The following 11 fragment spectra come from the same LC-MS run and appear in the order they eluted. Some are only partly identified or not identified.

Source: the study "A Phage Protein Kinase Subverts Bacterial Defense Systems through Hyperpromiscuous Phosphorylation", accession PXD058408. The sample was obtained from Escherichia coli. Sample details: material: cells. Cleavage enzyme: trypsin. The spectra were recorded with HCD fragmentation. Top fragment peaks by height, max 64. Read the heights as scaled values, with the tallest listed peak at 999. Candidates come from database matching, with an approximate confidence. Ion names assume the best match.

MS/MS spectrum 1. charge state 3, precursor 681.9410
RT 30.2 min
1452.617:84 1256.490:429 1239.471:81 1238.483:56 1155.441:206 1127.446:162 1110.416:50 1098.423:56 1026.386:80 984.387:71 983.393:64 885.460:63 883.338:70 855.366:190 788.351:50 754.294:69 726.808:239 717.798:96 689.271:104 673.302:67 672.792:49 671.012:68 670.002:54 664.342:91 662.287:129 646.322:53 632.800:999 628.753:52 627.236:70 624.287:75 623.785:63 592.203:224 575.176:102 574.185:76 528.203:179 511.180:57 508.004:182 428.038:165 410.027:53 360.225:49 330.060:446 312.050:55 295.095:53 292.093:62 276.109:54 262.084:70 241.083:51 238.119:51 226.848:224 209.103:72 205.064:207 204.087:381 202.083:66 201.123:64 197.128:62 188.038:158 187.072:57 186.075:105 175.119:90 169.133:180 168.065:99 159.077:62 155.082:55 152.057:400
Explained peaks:
360.225,y3+ +NVK
883.338,y5+ +C(+305.07)D
984.387,y6+ +T
1098.423,y7+ +N
1155.441,y8+ +G
1256.490,y9+ +T
628.753,y9++
1452.617,y11+ +PV
726.808,y11++
205.064,b2+ +GM(+15.99)
262.084,b3+ +G
592.203,b6+ +ESN
1238.483,y9-H2O+
1239.471,y9-NH3+
717.798,y11-H2O++
528.203,b6-CH4SO+
574.185,b6-H2O+
575.176,b6-NH3+
Proposed sequence: GM(+15.99)GESNPVTGNTC(+305.07)DNVK
Confidence: 0.85
Mods: oxidation on M2 and glutathionylation on C13 | Precursor mass error: +1.6 ppm | Matched intensity: 29% | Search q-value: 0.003 | Precursor neutral mass: 2042.801 Da

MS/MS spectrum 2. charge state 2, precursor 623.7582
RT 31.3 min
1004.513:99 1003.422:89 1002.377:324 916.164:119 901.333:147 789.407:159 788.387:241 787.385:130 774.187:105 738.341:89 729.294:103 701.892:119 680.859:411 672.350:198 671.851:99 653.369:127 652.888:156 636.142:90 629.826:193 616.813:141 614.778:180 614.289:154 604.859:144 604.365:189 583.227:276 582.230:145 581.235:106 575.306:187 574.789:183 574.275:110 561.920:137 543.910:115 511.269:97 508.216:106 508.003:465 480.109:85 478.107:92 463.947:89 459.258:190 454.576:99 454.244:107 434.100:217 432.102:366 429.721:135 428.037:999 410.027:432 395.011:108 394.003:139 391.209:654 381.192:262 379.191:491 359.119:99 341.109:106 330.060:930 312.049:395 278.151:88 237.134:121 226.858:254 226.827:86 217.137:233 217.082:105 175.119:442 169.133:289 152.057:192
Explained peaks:
729.294,y6+
901.333,y8+ +GD
1002.377,y9+ +T
217.137,a2+
Proposed sequence: LMTGDSYDC(+57.02)GK
Confidence: 0.55
Precursor neutral mass: 1245.502 Da

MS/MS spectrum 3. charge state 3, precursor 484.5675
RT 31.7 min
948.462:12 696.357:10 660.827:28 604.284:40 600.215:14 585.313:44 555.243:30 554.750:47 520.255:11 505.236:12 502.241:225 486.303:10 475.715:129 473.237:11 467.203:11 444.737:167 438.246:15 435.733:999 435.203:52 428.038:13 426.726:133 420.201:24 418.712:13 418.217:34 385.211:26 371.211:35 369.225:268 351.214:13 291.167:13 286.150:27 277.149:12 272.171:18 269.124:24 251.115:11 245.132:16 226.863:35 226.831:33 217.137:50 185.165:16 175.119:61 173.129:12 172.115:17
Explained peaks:
291.167,y3+ +SGK
948.462,y9+
554.750,y10++ +C(+57.02)
604.284,y11++ +V
660.827,y12++ +L
245.132,b2+ +ML
217.137,a2+
Proposed sequence: MLVC(+57.02)GDKEVESGK
Confidence: 0.90
Mods: carbamidomethylation on C4 | Precursor mass error: +0.7 ppm | Matched intensity: 7% | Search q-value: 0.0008 | Precursor neutral mass: 1450.681 Da

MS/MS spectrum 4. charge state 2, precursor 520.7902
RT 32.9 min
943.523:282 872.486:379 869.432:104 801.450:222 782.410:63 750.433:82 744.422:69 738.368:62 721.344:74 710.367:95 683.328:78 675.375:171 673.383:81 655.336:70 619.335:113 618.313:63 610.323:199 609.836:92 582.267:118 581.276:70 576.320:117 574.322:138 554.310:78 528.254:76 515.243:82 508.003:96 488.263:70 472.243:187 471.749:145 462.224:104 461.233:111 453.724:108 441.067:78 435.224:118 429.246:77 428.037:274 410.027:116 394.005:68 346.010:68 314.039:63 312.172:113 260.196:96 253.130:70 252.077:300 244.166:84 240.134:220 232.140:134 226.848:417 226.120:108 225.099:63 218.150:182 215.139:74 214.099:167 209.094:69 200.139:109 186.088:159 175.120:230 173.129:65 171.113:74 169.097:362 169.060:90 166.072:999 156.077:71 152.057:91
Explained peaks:
218.150,y2+ +AK
461.233,y4+ +NE
574.322,y5+ +I
673.383,y6+ +V
744.422,y7+ +A
801.450,y8+ +G
872.486,y9+ +A
943.523,y10+ +A
169.097,b2+ +PA
240.134,b3+ +A
200.139,y2-H2O+
Proposed sequence: PAAGAVINEAK
Confidence: 0.99
Mods: none | Precursor mass error: -0.3 ppm | Matched intensity: 24% | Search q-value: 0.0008 | Precursor neutral mass: 1039.566 Da

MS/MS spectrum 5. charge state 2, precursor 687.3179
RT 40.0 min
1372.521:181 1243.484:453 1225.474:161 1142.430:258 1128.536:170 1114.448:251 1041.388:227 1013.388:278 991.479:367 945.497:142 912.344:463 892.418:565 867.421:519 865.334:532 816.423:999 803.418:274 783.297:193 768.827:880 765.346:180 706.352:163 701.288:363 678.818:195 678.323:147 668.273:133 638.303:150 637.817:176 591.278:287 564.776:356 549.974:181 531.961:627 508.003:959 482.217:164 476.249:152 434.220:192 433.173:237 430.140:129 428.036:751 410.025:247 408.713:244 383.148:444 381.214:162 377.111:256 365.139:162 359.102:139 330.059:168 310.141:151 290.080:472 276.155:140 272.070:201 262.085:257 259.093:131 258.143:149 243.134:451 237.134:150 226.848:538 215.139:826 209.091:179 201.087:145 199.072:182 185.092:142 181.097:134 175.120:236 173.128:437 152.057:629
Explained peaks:
892.418,y8+
991.479,y9+ +V
1128.536,y10+ +H
564.776,y10++
383.148,b3+ +NMH
482.217,b4+ +V
258.143,y2-NH3+
365.139,b3-H2O+
Proposed sequence: NMHVWSDATGQK
Confidence: 0.65
Precursor neutral mass: 1372.621 Da

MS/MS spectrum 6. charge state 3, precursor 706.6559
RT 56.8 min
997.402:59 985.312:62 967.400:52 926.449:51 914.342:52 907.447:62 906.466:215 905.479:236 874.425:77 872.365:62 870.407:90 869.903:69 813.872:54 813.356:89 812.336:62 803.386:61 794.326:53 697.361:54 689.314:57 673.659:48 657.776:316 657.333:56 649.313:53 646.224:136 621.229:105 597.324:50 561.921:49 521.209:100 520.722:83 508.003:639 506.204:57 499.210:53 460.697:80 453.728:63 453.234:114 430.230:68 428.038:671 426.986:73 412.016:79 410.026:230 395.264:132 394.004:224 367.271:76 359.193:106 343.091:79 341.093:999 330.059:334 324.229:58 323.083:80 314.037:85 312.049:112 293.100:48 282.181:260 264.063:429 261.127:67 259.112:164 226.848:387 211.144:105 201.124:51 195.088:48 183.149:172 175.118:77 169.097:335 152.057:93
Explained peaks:
359.193,y3+ +PDK
430.230,y4+ +A
195.088,b2+ +HG
460.697,b7++
Proposed sequence: HGWLHC(+57.02)EVNDDGPGIAPDK as its M+1 isotope
Confidence: 0.45
Precursor neutral mass: 2116.946 Da (M+1 peak)

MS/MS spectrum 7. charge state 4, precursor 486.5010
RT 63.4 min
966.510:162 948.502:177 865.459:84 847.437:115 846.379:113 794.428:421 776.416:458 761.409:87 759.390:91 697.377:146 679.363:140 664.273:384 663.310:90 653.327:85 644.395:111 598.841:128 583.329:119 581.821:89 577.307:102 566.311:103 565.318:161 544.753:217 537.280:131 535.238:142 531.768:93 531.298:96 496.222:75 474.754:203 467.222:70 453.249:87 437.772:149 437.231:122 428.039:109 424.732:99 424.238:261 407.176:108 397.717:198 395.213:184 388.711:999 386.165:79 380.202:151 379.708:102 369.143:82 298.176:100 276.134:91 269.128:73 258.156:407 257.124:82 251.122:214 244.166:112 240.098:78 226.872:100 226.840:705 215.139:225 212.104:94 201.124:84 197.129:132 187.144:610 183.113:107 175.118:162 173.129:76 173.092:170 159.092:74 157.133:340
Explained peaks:
175.118,y1+ +R
583.329,y5+
697.377,y6+ +N
794.428,y7+ +P
397.717,y7++
865.459,y8+ +A
966.510,y9+ +T
407.176,b3+ +MFQ
535.238,b4+ +Q
664.273,b5+ +E
258.156,y2-H2O+
395.213,y3-H2O+
565.318,y5-H2O+
566.311,y5-NH3+
679.363,y6-H2O+
776.416,y7-H2O+
388.711,y7-H2O++
847.437,y8-H2O+
424.238,y8-H2O++
948.502,y9-H2O+
474.754,y9-H2O++
531.298,y10-H2O++
581.821,y11-H2O++
846.379,b7-H2O+
251.122,a2+
173.092,int(TA)
173.129,int(VT-CO)
183.113,int(VT-H2O)
187.144,int(TI-CO)
197.129,int(TI-H2O)
201.124,int(VT)
212.104,int(PN)
215.139,int(TI)
257.124,int(QQ)
276.134,int(FQ)
386.165,int(QQE)
Proposed sequence: MFQQEVTITAPNGLHTR
Confidence: 0.99
Mods: none | Precursor mass error: +0.9 ppm | Matched intensity: 66% | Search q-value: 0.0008 | Precursor neutral mass: 1941.975 Da

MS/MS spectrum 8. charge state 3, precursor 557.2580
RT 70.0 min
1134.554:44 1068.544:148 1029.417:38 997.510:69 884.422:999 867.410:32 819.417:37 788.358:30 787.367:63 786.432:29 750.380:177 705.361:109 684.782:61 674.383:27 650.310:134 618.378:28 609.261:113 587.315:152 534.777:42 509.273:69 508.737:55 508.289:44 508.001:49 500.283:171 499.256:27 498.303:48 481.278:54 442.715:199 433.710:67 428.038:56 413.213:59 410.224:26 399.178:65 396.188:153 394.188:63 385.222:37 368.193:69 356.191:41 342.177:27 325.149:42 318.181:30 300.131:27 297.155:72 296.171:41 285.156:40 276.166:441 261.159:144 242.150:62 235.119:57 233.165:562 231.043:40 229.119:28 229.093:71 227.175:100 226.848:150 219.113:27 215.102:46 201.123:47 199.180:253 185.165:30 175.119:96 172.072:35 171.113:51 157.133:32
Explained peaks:
175.119,y1+ +R
500.283,y4+ +PVE
587.315,y5+ +S
750.380,y6+ +Y
227.175,b2+ +LL
385.222,y3-H2O+
285.156,y5-H2O++
199.180,a2+
Proposed sequence: LLVDAC(+305.07)YSPVER
Confidence: 0.40
Precursor neutral mass: 1668.752 Da

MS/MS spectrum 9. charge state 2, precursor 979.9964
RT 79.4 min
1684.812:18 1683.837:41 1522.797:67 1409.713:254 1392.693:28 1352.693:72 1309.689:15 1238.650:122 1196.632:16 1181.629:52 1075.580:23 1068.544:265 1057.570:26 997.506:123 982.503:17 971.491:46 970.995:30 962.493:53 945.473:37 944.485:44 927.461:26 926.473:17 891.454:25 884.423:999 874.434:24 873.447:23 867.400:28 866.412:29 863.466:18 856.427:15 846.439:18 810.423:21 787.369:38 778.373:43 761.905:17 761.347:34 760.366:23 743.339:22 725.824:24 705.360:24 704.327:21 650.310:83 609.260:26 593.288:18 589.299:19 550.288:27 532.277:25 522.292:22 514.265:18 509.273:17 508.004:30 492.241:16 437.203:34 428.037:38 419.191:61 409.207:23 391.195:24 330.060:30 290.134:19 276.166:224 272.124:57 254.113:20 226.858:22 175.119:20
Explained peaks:
175.119,y1+ +R
276.166,y2+ +T
391.195,y3+ +D
492.241,y4+ +T
593.288,y5+ +T
650.310,y6+ +G
787.369,y7+ +H
884.423,y8+ +P
997.506,y9+ +I
1068.544,y10+ +A
1181.629,y11+ +I
1238.650,y12+ +G
1352.693,y13+ +N
1409.713,y14+ +G
705.360,y14++
1522.797,y15+ +L
761.905,y15++
290.134,b3+ +TST
437.203,b4+ +F
550.288,b5+ +L
778.373,b8+ +GNG
891.454,b9+ +I
962.493,b10+ +A
1075.580,b11+ +I
1309.689,b13+ +PH
1683.837,b17+
866.412,y8-H2O+
867.400,y8-NH3+
1392.693,y14-NH3+
272.124,b3-H2O+
419.191,b4-H2O+
532.277,b5-H2O+
589.299,b6-H2O+
704.327,b7-NH3+
760.366,b8-H2O+
761.347,b8-NH3+
873.447,b9-H2O+
874.434,b9-NH3+
944.485,b10-H2O+
945.473,b10-NH3+
1057.570,b11-H2O+
409.207,a4+
522.292,a5+
863.466,a9+
970.995,parent-H2O++
971.491,parent-NH3++
609.260,int(PHGTTD)
Proposed sequence: TSTFLGNGIAIPHGTTDTR
Confidence: 0.99
Mods: none | Precursor mass error: -3.8 ppm | Matched intensity: 90% | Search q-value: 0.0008 | Precursor neutral mass: 1957.978 Da

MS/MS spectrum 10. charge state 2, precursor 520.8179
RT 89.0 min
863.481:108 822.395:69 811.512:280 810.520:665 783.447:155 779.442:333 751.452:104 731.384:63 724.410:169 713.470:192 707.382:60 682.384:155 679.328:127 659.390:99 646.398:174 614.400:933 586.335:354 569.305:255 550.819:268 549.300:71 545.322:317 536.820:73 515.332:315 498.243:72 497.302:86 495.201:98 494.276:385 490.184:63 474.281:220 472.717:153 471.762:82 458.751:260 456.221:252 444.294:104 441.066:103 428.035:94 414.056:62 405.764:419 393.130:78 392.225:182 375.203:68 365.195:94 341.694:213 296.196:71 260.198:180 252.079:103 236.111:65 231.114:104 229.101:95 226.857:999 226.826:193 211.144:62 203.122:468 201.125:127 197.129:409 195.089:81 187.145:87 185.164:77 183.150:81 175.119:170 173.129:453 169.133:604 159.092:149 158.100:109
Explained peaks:
175.119,y1+ +R
444.294,y4+ +LVG
515.332,y5+ +A
614.400,y6+ +V
713.470,y7+ +V
810.520,y8+ +P
405.764,y8++
231.114,b2+ +MV
203.122,a2+
296.196,int(VPV)
Proposed sequence: MVPVVALVGR
Confidence: 0.99
Mods: none | Precursor mass error: +0.0 ppm | Matched intensity: 26% | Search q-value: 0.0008 | Precursor neutral mass: 1039.621 Da

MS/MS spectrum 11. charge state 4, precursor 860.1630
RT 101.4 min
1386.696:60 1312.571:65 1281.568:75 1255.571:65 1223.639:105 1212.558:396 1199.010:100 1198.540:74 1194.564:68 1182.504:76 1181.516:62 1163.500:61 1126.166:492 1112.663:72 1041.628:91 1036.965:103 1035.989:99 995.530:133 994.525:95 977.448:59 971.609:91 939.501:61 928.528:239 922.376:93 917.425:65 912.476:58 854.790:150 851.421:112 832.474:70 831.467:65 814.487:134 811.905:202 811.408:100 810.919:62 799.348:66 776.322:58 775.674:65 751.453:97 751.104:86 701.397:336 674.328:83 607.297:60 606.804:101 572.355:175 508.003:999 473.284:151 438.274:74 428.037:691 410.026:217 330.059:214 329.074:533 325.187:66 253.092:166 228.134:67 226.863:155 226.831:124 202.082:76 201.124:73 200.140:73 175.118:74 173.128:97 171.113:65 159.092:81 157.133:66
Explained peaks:
175.118,y1+ +R
473.284,y5+
572.355,y6+ +V
701.397,y7+ +E
814.487,y8+ +I
928.528,y9+ +N
1041.628,y10+ +L
1112.663,y11+ +A
253.092,b2+ +DH
1281.568,b11+
1163.500,b20++
1199.010,b21++ +A
1255.571,b22++ +L
1312.571,b23++ +N
Proposed sequence: DHTSDQLHAEFDGKEN(+0.98)EELEALNIEVAVAGR
Confidence: 0.55
Lower-ranked matches: DHTSDQLHAEFDGKENEELEALNIEVAVAGR as its M+1 isotope - 0.15; DHTSDQ(+0.98)LHAEFDGKENEELEALNIEVAVAGR - 0.05
Precursor neutral mass: 3436.623 Da